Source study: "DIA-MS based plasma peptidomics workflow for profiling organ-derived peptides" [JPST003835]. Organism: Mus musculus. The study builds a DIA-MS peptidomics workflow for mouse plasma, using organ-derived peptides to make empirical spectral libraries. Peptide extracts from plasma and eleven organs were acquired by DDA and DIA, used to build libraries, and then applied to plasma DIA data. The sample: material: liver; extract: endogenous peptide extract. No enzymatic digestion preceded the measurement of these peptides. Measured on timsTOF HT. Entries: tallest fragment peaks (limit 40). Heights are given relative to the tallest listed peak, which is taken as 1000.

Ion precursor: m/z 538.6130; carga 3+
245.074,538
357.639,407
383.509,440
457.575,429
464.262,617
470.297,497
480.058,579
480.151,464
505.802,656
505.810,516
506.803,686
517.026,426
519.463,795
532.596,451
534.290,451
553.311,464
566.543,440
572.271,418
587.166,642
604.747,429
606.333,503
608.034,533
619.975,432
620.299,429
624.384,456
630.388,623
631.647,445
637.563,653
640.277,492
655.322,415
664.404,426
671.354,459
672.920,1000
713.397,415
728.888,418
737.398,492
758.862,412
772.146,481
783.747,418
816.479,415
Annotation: [(630.388, "y5"), (816.479, "y7"), (505.802, "y9^2"), (671.354, "y12^2"), (532.596, "parent-H2O^3")]
Call: ASNSEDPPSVVEVRK
ID confidence: 90%
Calculated monoisotopic mass: 1612.8057 Da
Error: +7.1 ppm
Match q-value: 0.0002
Species: Mus musculus
Precursor neutral mass: 1612.817 Da
Order taken from the database: A1-N3, S4-D6, S9-V10, V11-K15